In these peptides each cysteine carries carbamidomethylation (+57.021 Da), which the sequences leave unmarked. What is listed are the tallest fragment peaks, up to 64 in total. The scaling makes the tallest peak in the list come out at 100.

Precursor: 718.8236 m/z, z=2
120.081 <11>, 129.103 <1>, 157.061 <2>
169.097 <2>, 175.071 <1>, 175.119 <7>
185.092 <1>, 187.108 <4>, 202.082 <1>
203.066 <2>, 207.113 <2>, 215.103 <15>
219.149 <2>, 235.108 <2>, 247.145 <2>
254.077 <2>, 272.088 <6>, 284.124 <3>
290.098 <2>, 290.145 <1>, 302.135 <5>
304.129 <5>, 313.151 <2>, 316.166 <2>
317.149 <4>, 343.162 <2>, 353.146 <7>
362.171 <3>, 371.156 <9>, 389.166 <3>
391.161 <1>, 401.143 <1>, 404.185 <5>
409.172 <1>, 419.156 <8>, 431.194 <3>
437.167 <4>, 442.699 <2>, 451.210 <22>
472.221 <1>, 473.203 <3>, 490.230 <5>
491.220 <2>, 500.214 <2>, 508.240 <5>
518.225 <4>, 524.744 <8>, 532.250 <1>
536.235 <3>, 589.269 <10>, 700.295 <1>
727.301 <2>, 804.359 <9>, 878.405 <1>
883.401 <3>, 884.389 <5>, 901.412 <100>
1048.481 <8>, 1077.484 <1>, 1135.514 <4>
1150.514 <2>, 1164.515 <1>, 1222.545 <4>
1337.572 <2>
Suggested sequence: VDSSFPSQGQNDR
Probability: 0.99
Chemical formula: C58H89N19O24
Explained intensity: 80%
Cleavages seen: 11 of 12
Protein: N-acetylmuramoyl-L-alanine amidase (GPY51_01325, A0A6L9JLF2)
Location: 27-39
Species: Photorhabdus laumondii
Stretches of unproven order: S7-Q8
Matched peaks:
| m/z | ion |
|---|---|
| 120.08 | immonium F |
| 157.06 | internal SS-H2O |
| 175.07 | internal SS |
| 175.12 | y1 |
| 185.09 | internal PS |
| 187.11 | a2 |
| 203.07 | internal DS |
| 207.11 | internal SF-CO |
| 215.10 | b2 |
| 235.11 | internal SF |
| 272.09 | internal DSS-H2O |
| 284.12 | b3-H2O |
| 290.10 | internal DSS |
| 290.15 | y2 |
| 302.14 | b3 |
| 313.15 | internal PSQ |
| 371.16 | b4-H2O |
| 389.17 | b4 |
| 404.19 | y3 |
| 437.17 | internal DSSF |
| 442.70 | y8-NH3 2+ |
| 451.21 | y8 2+ |
| 508.24 | a5 |
| 518.23 | b5-H2O |
| 524.74 | y9 2+ |
| 532.25 | y4 |
| 536.24 | b5 |
| 589.27 | y5 |
| 700.30 | y6-NH3 |
| 804.36 | y7 |
| 883.40 | y8-H2O |
| 884.39 | y8-NH3 |
| 901.41 | y8 |
| 1048.48 | y9 |
| 1135.51 | y10 |
| 1222.55 | y11 |
| 1337.57 | y12 |

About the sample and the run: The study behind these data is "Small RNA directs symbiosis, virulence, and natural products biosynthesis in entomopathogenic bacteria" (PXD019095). Sampled organism(s): Photorhabdus laumondii. Protease: trypsin. The data come from Q Exactive.